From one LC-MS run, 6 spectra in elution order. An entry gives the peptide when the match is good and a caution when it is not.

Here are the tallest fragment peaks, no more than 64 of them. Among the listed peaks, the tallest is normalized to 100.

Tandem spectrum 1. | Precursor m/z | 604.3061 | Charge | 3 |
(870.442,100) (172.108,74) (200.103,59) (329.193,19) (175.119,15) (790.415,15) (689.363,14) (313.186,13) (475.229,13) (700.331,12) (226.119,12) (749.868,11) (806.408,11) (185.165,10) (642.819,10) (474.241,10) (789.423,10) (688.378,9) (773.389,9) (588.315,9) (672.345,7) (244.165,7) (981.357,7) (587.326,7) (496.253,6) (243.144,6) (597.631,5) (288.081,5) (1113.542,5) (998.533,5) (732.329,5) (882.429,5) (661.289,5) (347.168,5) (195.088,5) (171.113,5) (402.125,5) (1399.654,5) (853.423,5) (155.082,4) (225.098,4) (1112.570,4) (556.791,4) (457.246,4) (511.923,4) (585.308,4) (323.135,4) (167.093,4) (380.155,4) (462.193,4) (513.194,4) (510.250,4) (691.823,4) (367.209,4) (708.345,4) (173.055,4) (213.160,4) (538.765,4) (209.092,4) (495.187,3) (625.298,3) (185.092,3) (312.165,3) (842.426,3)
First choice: [Carbamidomethyl]-AALVDGDNKPTSQQPGR
Estimated probability: 0.70
Ions assigned: 155.082 (internal PG), 172.108 (a2), 173.055 (internal DG), 175.119 (y1), 185.165 (internal LV-CO), 200.103 (b2), 213.160 (internal LV), 226.119 (internal QP), 243.144 (internal NK), 288.081 (internal DGD), 312.165 (y3-NH3), 313.186 (b3), 329.193 (y3), 402.125 (internal DGDN), 457.246 (y4), 556.791 (y10²⁺), 585.308 (y5), 642.819 (y12²⁺), 672.345 (y6), 691.823 (y13-NH3²⁺), 700.331 (y13²⁺), 749.868 (y14²⁺), 773.389 (y7), 806.408 (y15²⁺), 853.423 (y8-NH3), 870.442 (y8), 998.533 (y9), 1112.570 (y10), 1399.654 (y13)

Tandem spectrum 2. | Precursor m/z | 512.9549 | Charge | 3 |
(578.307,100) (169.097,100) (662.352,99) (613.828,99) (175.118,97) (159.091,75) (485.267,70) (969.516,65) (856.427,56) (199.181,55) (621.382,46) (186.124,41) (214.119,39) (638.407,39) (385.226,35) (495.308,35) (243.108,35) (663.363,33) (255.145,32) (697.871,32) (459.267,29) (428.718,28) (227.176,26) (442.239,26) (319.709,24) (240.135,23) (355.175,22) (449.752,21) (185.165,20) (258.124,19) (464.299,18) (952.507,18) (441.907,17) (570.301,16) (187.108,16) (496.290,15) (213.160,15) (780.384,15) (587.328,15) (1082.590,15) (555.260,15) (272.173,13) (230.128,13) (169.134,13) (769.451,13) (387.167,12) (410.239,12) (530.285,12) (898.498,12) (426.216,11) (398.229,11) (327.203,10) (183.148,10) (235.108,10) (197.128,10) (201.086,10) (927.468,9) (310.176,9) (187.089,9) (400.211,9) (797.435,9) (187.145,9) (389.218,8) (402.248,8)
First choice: GANVLLLGT[Dehydrated]EQGVQR
Estimated probability: 0.65
Close rivals: GANVLLLGTE[Dehydrated]QGVQR (0.25)
Ions assigned, assuming the first: 175.118 (y1), 243.108 (b3), 327.203 (internal NVL), 385.226 (y3-NH3), 400.211 (y7²⁺), 402.248 (y3), 428.718 (y8²⁺), 442.239 (y4-NH3), 459.267 (y4), 485.267 (y9²⁺), 570.301 (y5-NH3), 587.328 (y5), 856.427 (y8), 969.516 (y9), 1082.590 (y10)

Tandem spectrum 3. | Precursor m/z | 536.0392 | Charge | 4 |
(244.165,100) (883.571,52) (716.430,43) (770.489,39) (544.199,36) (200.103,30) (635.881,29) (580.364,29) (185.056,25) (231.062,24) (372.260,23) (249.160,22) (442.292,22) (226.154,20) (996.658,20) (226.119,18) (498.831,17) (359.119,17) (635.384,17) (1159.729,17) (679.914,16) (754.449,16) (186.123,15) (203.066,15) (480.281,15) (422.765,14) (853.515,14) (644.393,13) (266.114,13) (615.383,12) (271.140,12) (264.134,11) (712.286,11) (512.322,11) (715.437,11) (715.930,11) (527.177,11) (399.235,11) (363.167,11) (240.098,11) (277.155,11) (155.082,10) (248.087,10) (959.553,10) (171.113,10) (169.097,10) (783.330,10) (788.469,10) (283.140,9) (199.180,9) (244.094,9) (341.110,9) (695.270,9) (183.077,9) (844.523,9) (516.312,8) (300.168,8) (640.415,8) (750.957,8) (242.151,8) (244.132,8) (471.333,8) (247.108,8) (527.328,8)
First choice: DDQQGPAAAQYIINK[Carbamidomethyl]VKPK
Estimated probability: 0.70
Ions assigned: 155.082 (internal GP), 169.097 (internal PA), 200.103 (internal AQ), 203.066 (a2), 226.119 (internal GPA), 226.154 (y2-H2O), 231.062 (b2), 244.094 (internal DQ), 244.165 (y2), 249.160 (internal YI-CO), 271.140 (internal AAQ), 277.155 (internal YI), 283.140 (internal QGP), 300.168 (internal NK[Carbamidomethyl]), 341.110 (b3-H2O), 359.119 (b3), 363.167 (internal AQY), 372.260 (y3), 399.235 (internal NK[Carbamidomethyl]V), 442.292 (y7²⁺), 471.333 (y4), 498.831 (y8²⁺), 512.322 (internal INK[Carbamidomethyl]V), 527.177 (b5-NH3), 527.328 (internal NK[Carbamidomethyl]VK), 544.199 (b5), 580.364 (y9²⁺), 635.881 (y10-NH3²⁺), 644.393 (y10²⁺), 679.914 (y11²⁺), 695.270 (b7-NH3), 712.286 (b7), 715.437 (y12²⁺), 750.957 (y13²⁺), 770.489 (y6), 783.330 (b8), 883.571 (y7), 996.658 (y8), 1159.729 (y9)

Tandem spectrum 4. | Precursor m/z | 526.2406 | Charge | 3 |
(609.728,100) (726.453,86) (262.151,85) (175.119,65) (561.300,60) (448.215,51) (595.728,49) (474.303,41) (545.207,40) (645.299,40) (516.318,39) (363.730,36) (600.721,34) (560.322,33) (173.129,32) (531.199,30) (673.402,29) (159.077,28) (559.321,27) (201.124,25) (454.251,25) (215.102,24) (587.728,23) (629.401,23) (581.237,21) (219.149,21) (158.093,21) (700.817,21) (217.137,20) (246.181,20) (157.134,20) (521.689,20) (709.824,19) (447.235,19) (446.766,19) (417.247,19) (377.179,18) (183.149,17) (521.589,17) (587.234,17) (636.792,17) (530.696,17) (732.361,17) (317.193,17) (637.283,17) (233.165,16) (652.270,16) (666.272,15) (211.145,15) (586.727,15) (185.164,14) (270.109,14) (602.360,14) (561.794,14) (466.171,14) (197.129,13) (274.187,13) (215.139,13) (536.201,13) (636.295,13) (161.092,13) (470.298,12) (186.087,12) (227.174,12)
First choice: unidentified

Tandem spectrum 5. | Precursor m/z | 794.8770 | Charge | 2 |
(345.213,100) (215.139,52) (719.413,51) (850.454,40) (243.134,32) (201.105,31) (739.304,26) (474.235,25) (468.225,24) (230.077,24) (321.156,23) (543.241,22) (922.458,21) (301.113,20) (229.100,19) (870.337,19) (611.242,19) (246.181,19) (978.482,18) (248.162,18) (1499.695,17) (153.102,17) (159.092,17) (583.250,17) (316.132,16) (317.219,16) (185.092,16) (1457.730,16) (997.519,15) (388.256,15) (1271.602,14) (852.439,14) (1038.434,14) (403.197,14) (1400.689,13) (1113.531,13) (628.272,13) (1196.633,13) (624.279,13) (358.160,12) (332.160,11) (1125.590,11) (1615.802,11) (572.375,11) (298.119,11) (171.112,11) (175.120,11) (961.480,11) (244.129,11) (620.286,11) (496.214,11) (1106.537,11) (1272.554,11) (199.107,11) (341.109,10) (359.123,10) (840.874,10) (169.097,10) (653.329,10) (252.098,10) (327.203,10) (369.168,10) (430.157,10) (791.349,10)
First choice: DPN[Ammonia-loss]GPFQMPAYAAVK
Estimated probability: 0.65
Ions assigned: 185.092 (a2), 246.181 (y2), 252.098 (internal PN[Ammonia-loss]G), 317.219 (y3), 332.160 (internal PAY), 388.256 (y4), 403.197 (internal PAYA), 474.235 (internal PAYAA), 583.250 (a6), 611.242 (b6), 624.279 (internal PN[Ammonia-loss]GPFQ), 719.413 (y7), 739.304 (b7), 850.454 (y8), 870.337 (b8), 961.480 (y9-NH3), 1038.434 (b10), 1125.590 (y10), 1272.554 (b12)

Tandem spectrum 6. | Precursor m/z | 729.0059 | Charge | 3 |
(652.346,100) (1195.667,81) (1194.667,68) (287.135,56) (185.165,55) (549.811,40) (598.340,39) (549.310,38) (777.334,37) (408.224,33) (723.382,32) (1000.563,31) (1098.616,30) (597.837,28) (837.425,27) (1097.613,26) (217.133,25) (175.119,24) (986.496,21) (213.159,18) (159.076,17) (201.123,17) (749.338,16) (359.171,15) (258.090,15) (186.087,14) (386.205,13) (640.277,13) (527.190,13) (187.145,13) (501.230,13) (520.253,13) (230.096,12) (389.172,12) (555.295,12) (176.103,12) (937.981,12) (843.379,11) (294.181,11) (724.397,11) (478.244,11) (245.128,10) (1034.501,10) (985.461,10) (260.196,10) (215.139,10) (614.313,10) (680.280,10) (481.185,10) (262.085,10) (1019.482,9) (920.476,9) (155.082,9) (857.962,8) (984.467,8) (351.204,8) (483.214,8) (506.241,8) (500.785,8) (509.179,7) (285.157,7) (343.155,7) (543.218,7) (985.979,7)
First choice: TGQVDIN[Deamidated]GGPFNM[Oxidation]NAPFGGFK
Estimated probability: 0.85
Modified residues: deamidation on N7 and oxidation on M13 | Elemental formula: C97H141N25O31S | Backbone bonds with an ion: 14 of 20
Ions assigned: 159.076 (b2), 176.103 (y3²⁺), 285.157 (internal GQV), 287.135 (b3), 294.181 (y2), 351.204 (y3), 359.171 (internal PFN), 386.205 (b4), 408.224 (y4), 501.230 (b5), 506.241 (internal PFGGF), 555.295 (y5), 614.313 (b6), 652.346 (y6), 723.382 (y7), 837.425 (y8), 843.379 (b9), 984.467 (y9), 1034.501 (y10-CH4SO)

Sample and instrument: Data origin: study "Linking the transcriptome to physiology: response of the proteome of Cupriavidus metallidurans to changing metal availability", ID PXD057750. Sample species: Cupriavidus metallidurans CH34. Experimental condition: medium: Tris-buffered mineral salt medium with sodium gluconate. Cleaved with trypsin. Which instrument and fragmentation? Orbitrap Exploris 480 and HCD.